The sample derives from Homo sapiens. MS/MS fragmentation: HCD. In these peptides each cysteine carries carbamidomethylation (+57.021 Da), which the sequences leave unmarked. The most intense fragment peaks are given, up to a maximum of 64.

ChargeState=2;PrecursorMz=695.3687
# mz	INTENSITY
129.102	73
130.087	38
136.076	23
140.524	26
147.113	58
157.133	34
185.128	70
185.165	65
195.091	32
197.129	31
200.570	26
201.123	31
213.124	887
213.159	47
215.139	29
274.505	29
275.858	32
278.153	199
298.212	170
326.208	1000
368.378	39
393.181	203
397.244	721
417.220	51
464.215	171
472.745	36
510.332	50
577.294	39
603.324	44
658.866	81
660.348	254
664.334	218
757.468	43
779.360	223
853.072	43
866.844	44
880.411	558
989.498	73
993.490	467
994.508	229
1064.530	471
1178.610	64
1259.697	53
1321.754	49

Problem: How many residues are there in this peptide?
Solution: 13 residues.

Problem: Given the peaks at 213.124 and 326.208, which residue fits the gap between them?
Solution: The match is leucine or isoleucine (L/I): gap 113.084, residue mass 113.084.

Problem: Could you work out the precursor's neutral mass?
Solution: The m/z less the proton mass (1.00728), all multiplied by 2, is 1388.723 Da.

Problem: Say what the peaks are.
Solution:
y1-H2O: 129.102
y1-NH3: 130.087
y1: 147.113
a2: 185.128
VL-CO internal: 185.165
LT-H2O internal: 197.129
SL internal: 201.123
b2: 213.124
VL internal: 213.159
LT internal: 215.139
y2: 278.153
a3: 298.212
b3: 326.208
y3: 393.181
b4: 397.244
y4: 464.215
b5: 510.332
y6: 664.334
y7: 779.360
y8: 880.411
y9: 993.490
y10: 1064.530

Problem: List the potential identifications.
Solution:
* [+42.0106]-AVLALTDSLADMK: firm, 99%

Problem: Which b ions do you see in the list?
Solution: b2, b3, b4 and b5.

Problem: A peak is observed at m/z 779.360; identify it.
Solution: m/z 779.360 represents y7, namely the last 7 residues (DSLADMK), charge 1+.